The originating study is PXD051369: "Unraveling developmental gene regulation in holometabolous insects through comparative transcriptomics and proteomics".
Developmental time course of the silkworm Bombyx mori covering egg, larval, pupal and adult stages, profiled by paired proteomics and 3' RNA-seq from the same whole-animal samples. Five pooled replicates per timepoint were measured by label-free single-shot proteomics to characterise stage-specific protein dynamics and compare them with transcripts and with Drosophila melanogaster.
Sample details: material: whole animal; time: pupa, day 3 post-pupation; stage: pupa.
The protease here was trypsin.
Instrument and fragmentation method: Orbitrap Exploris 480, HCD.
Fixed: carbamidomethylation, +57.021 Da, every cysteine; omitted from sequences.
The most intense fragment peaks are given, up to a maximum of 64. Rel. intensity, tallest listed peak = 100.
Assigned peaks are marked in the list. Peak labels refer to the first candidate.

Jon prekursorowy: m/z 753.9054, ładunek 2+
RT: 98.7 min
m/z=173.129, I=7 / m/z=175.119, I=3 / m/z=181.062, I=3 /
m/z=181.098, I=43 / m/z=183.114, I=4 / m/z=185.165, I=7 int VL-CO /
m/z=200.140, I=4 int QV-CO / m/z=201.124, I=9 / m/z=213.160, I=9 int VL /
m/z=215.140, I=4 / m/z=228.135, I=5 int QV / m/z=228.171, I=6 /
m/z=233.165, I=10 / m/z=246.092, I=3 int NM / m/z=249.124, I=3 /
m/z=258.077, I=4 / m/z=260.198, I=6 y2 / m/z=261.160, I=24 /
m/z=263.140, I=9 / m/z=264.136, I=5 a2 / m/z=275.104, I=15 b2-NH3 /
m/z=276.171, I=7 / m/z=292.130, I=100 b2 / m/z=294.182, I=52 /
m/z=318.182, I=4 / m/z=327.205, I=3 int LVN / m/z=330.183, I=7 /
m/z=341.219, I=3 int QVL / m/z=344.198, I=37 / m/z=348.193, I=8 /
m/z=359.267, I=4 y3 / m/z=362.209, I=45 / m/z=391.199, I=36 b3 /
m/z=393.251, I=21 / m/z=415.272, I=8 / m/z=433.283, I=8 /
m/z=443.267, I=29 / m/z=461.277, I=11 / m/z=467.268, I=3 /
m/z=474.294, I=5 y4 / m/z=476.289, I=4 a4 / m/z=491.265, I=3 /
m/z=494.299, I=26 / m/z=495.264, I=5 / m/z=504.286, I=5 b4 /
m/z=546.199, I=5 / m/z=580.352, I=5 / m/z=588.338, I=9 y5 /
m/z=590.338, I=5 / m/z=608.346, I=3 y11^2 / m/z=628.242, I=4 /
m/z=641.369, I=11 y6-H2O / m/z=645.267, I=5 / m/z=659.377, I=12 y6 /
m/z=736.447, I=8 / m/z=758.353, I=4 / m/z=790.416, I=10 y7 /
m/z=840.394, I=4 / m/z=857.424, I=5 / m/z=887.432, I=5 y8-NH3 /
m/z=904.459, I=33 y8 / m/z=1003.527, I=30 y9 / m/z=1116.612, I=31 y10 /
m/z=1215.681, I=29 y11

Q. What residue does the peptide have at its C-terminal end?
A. K = lysine.

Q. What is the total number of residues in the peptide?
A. It has 13 residues.

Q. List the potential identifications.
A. YQVLVNMANDVLK [99%]

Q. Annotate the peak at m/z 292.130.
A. The ion b2 accounts for m/z 292.130: the first 2 residues (YQ), charge 1+.